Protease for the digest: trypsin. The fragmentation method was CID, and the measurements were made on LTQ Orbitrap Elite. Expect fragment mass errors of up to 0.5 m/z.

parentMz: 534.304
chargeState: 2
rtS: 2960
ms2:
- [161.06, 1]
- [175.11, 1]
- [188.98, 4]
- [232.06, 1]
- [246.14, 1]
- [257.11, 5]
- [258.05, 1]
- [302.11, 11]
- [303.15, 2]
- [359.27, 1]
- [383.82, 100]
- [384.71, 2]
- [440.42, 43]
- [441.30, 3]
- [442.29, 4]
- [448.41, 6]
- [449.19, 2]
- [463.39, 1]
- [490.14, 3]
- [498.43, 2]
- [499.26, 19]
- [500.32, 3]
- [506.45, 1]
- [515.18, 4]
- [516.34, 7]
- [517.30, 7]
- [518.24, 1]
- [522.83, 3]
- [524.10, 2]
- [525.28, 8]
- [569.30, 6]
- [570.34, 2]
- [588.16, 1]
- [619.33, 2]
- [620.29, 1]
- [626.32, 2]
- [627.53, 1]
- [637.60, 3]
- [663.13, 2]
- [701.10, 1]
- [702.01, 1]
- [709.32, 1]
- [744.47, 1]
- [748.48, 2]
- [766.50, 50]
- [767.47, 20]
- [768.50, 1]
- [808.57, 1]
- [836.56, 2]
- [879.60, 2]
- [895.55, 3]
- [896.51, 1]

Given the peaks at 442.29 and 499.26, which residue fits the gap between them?
Gap of 56.97 observed, consistent with residue mass 57.02 for glycine (G).

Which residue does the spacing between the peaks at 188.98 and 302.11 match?
Gap of 113.13 observed, consistent with residue mass 113.08 for leucine or isoleucine (L/I).

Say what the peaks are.
383.82	y(7)^2
766.50	y(7)
440.42	y(8)^2
767.47	y(7) M+1
499.26	y(5)
302.11	b(3)
525.28	parent-H2O^2
569.30	b(5)
188.98	b(2)
442.29	y(4)
500.32	y(5) M+1
626.32	b(6)
570.34	b(5) M+1

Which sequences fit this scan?
GMLPK(+42.01)GPLGR
Posterior probability: 99%

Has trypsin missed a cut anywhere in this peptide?
Count: 0.